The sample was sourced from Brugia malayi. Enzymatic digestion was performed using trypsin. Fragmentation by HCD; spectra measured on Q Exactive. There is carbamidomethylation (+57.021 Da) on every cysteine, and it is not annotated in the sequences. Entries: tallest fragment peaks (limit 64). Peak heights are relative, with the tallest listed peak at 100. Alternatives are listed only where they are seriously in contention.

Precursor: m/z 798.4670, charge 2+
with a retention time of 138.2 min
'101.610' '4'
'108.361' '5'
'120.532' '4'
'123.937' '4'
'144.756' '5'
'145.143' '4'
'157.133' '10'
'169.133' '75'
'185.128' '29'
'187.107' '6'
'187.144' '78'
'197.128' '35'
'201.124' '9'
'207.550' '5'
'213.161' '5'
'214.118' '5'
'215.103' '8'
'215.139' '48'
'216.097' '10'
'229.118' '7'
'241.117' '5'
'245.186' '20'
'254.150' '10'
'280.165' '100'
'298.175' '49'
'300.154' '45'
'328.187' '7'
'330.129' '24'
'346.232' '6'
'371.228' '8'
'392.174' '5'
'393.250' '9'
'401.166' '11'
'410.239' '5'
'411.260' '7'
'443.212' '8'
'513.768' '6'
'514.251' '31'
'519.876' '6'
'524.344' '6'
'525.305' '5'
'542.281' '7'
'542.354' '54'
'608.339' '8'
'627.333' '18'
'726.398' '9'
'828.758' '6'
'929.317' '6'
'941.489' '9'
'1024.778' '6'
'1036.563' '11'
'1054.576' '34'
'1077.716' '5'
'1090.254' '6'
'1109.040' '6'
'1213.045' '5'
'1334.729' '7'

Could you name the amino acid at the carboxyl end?
Leucine or isoleucine (L/I)

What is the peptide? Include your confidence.
LADVDIVNTLPVTLL
Confidence: 99%
Alternatives: none close

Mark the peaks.
157.133 → a2
185.128 → b2
245.186 → y2
280.165 → PVT-18 internal
298.175 → PVT internal
300.154 → b3
328.187 → VDI internal
330.129 → DVD internal
346.232 → y3
401.166 → ADVD internal
411.260 → TLPV internal
443.212 → DVDI internal
514.251 → b5
524.344 → y5-18
542.354 → y5
627.333 → b6
726.398 → b7
941.489 → b9
1036.563 → b10-18
1054.576 → b10
1334.729 → b13-17